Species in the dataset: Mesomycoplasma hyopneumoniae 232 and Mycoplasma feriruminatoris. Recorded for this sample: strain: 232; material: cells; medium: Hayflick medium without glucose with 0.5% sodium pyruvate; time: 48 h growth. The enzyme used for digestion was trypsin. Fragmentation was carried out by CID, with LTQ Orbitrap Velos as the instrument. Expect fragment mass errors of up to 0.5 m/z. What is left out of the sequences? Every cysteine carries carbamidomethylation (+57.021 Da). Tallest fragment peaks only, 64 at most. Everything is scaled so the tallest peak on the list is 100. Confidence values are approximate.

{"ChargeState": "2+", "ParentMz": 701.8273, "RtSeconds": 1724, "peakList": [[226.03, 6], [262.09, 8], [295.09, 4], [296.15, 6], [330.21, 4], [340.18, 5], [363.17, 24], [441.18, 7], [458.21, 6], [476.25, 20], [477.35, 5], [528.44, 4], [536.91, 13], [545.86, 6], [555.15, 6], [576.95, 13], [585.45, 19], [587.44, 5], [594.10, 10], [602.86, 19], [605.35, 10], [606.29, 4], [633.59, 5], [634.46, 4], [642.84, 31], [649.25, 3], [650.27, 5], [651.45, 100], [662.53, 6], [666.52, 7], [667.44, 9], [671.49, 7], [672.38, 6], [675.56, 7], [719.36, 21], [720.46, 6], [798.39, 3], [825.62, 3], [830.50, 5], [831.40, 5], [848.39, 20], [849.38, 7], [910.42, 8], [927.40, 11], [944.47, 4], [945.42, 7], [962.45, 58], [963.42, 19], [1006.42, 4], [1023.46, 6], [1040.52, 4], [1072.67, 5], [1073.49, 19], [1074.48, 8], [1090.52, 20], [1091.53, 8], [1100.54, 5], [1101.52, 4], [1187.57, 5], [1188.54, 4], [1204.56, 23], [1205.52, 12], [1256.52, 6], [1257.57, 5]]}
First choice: TPNQNENELTDK, near certain, 99%
Modified residues: none; Calculated monoisotopic mass: 1401.6372 Da; Precursor error: +2.0 ppm; Share of listed intensity explained: 74%; Cleavages seen: 11 of 11; Stretches of unproven order: none
What each peak is:
262.09: y2
295.09: b3-H2O
296.15: b3-NH3
363.17: y3
441.18: b4
458.21: y4-H2O
476.25: y4
477.35: y4+i
536.91: y9-H2O²⁺
545.86: y9²⁺
555.15: b5
602.86: y10²⁺
605.35: y5
606.29: y5+i
651.45: y11²⁺
719.36: y6
720.46: y6+i
798.39: b7
848.39: y7
849.38: y7+i
910.42: b8-NH3
927.40: b8
944.47: y8-H2O
945.42: y8-NH3
962.45: y8
963.42: y8+i
1023.46: b9-NH3
1040.52: b9
1073.49: y9-NH3
1074.48: y9-NH3+i
1090.52: y9
1091.53: y9+i
1187.57: y10-NH3
1188.54: y10-NH3+i
1204.56: y10
1205.52: y10+i
1256.52: b11
1257.57: b11+i